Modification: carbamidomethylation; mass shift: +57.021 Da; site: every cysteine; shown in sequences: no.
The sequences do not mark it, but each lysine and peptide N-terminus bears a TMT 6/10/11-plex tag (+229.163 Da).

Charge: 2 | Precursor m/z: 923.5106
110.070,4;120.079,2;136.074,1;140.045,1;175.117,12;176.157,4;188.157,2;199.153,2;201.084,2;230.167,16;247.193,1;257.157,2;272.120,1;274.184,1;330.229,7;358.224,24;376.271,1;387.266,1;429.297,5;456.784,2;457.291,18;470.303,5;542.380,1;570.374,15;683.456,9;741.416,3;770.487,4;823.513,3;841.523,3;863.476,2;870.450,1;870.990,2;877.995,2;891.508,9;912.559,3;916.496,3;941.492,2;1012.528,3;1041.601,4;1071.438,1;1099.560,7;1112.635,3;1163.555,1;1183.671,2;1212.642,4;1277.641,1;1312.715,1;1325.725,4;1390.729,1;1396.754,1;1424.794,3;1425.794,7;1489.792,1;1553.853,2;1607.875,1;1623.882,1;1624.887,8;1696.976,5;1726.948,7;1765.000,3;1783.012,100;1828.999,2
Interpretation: QVLLSAAEAAEM(+15.99)IVR [0.99]
Chemical formula: C77[13C]4H141N20[15N]O25S
Calculated mass: 1845.0233 Da
Explained intensity: 51%
Backbone bonds with an ion: 14 of 14
Precursor neutral mass: 1845.007 Da
Peak annotations:
175.117	y1
230.167	cleaved tag
257.157	y2-NH3
272.120	AAE internal
274.184	y2
330.229	a1
358.224	b1
387.266	y3
429.297	a2
457.291	b2
470.303	y4-CH4SO
542.380	a3
570.374	b3
683.456	b4
741.416	y7-CH4SO
770.487	b5
823.513	b6-H2O
841.523	b6
891.508	parent-CH4SO²⁺
912.559	b7
941.492	y9-CH4SO
1012.528	y10-CH4SO
1041.601	b8
1099.560	y11-CH4SO
1112.635	b9
1163.555	y11
1183.671	b10
1212.642	y12-CH4SO
1312.715	b11
1325.725	y13-CH4SO
1424.794	y14-CH4SO

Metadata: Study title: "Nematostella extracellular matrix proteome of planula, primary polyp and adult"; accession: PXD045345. The sample comes from Nematostella vectensis. Sample conditions: material: decellularized mesoglea (extracellular matrix). The digesting enzyme was trypsin. Instrument: Q Exactive.